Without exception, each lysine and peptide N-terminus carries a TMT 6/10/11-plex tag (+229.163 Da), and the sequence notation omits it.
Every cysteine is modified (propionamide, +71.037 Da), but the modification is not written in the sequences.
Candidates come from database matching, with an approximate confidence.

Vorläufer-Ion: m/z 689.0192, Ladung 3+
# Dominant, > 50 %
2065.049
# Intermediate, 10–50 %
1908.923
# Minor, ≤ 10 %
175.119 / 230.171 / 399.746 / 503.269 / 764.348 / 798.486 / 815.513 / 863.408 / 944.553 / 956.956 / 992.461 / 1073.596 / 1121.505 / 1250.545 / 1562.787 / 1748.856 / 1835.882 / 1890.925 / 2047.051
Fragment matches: 175.12: y1 +R, 815.51: y4 +PWK, 944.55: y5 +E, 1073.60: y6 +E, 1562.79: y10, 1748.86: y12 +AD, 503.27: b3 +SAD, 764.35: b5 +CS, 863.41: b6 +V, 992.46: b7 +E, 1121.51: b8 +E, 1250.55: b9 +E, 1890.93: b12 +PWK, 798.49: y4-NH3, 399.75: y4-NH3++, 2065.05: precursor, 230.17: tag ion
Peptide call: SADCSVEEEPWKR (prob. 0.99)
Modifications: only the fixed ones; Molecular formula: C83[13C]8H143N21[15N]2O29S; Monoisotopic mass: 2064.0352 Da; Precursor mass error: +0.3 ppm; Matched intensity: 85%; Observed mass: 2064.036 Da; Order not shown by the fragments: A2-D3, C4-S5, P10-K12

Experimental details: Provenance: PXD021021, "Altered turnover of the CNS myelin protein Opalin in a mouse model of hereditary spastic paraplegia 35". The specimen is from Mus musculus. Myelin purified from brain by sucrose gradient; acetone precipitation, DTT reduction, acrylamide alkylation, trypsin digestion, TMTsixplex labelling, OFFGEL fractionation (12 fractions), StageTip desalting; Easy-nLC C18 60 min gradient, Orbitrap Velos HCD top10. Recorded for this sample: material: brain myelin; mixed conditions: wild type and FA2H knockout at 6, 13 and 17 months. Cleaved with trypsin. Spectra from LTQ Orbitrap Velos. Note that fragments of known charge are reported as if singly charged.